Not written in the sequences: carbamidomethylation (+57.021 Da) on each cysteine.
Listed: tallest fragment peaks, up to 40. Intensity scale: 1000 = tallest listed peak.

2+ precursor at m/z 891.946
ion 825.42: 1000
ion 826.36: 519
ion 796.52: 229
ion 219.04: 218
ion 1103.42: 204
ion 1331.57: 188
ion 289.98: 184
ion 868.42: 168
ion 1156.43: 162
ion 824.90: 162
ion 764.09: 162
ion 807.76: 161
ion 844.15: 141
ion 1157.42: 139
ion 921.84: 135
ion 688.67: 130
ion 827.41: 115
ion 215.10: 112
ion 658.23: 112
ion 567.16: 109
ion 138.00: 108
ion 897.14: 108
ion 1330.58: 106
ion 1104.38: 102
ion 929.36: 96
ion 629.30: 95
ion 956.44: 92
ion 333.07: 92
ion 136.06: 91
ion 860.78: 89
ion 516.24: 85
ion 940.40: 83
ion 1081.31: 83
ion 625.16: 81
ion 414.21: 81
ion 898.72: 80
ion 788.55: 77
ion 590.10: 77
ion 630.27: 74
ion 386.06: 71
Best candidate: AM[+15.9949]AYGGLYDPVIQNVR
Match probability: 0.99
Formula: C79H123N21O24S
Matched intensity: 46%
Bond coverage: 9 of 15
From protein: Photosystem antenna protein-like (Tery_2484, Q111Y2)
Location: 157-172
Species: Trichodesmium erythraeum
Order not fixed by the main ion series: A1-M2, P10-V11, Q13-R16
Ion assignments: 825.42 is y7; 826.36 is y7 isotope; 219.04 is b2; 1103.42 is y9; 289.98 is b3; 567.16 is b6; 1330.58 is y12; 1104.38 is y9 isotope; 629.30 is y5; 136.06 is immonium Y; 516.24 is y4; 940.40 is y8

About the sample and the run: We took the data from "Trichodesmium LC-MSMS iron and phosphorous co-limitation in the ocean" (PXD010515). The sample was taken from Trichodesmium erythraeum IMS101. Experimental condition: strain: IMS101. Proteins were subjected to digestion with trypsin. Data acquired on Orbitrap Fusion. Fragment tolerance: 0.5 m/z.